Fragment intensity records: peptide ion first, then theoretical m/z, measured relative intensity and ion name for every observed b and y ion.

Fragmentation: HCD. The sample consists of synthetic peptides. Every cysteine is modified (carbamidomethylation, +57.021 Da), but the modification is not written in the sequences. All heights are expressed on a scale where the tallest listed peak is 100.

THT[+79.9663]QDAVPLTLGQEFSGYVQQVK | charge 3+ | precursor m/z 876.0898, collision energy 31
147.113 11% <y1>
239.114 10% <b2>
246.181 6% <y2>
374.240 5% <y3>
465.689 3% <b8(2+)>
502.298 15% <y4>
548.186 3% <b4>
572.755 3% <b10(2+)>
601.367 16% <y5>
663.213 8% <b5>
734.250 19% <b6>
764.430 8% <y6>
786.359 5% <b14(2+)>
821.452 29% <y7>
833.319 100% <b7>
897.475 8% <y16(2+)>
908.484 35% <y8>
1043.456 8% <b9>
1055.552 41% <y9>
1144.503 4% <b10>
1184.595 15% <y10>
1312.653 5% <y11>
1369.675 19% <y12>
1482.759 3% <y13>

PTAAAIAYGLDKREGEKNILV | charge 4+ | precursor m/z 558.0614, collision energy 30
118.086 17% <y1>
199.108 30% <b2>
231.170 29% <y2>
270.145 17% <b3>
341.182 21% <b4>
412.219 91% <b5>
434.245 9% <y11(3+)>
490.947 11% <y13(3+)>
525.303 68% <b6>
545.302 18% <y14(3+)>
568.981 15% <y15(3+)>
593.351 23% <y10(2+)>
596.340 42% <b7>
606.676 8% <y16(3+)>
650.865 14% <y11(2+)>
654.034 12% <y18(3+)>
667.025 26% <b19(3+)>
677.713 18% <y19(3+)>
704.720 14% <b20(3+)>
707.407 15% <y12(2+)>
711.395 23% <y20(3+)>
735.917 100% <y13(2+)>
759.404 32% <b8>
817.449 80% <y14(2+)>
852.968 76% <y15(2+)>
886.471 9% <b17(2+)>
909.510 14% <y16(2+)>
945.028 17% <y17(2+)>

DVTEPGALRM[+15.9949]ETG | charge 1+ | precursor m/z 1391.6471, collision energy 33
316.150 7% <b3>
445.193 7% <b4>
609.266 3% <y5>
670.304 17% <b7>
783.388 17% <b8>
939.489 53% <b9>
947.461 100% <y9>
1215.567 10% <b11>
1276.620 40% <y12>

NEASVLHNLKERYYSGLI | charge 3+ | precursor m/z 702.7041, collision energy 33
132.102 57% <y1>
244.093 77% <b2>
245.186 11% <y2>
315.130 27% <b3>
389.239 3% <y4>
402.162 9% <b4>
552.303 3% <y5>
621.348 3% <y10(2+)>
678.370 5% <y11(2+)>
696.373 4% <b12(2+)>
746.899 40% <y12(2+)>
751.373 5% <b7>
803.441 22% <y13(2+)>
852.975 24% <y14(2+)>
871.467 10% <y7>
896.491 50% <y15(2+)>
931.463 35% <b16(2+)>
932.010 100% <y16(2+)>
988.005 24% <b17(2+)>
996.531 12% <y17(2+)>
1000.510 13% <y8>
1128.605 19% <y9>
1241.689 13% <y10>
1355.732 22% <y11>
1492.791 12% <y12>

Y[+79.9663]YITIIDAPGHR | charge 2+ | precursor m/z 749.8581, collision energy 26
175.119 10% <y1>
407.100 55% <b2>
466.252 31% <y4>
520.184 39% <b3>
537.289 41% <y5>
546.812 3% <y10(2+)>
621.232 35% <b4>
652.316 54% <y6>
734.316 21% <b5>
765.400 100% <y7>
878.484 30% <y8>
962.427 9% <b7>
979.532 53% <y9>
1092.616 25% <y10>

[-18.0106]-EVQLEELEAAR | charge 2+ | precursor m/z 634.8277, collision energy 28
175.119 9% <y1>
211.108 9% <b2>
246.156 8% <y2>
317.193 16% <y3>
339.166 100% <b3>
446.236 25% <y4>
452.250 21% <b4>
465.748 2% <y8(2+)>
559.320 28% <y5>
581.293 10% <b5>
688.362 56% <y6>
710.336 7% <b6>
817.405 64% <y7>
823.420 2% <b7>
930.489 33% <y8>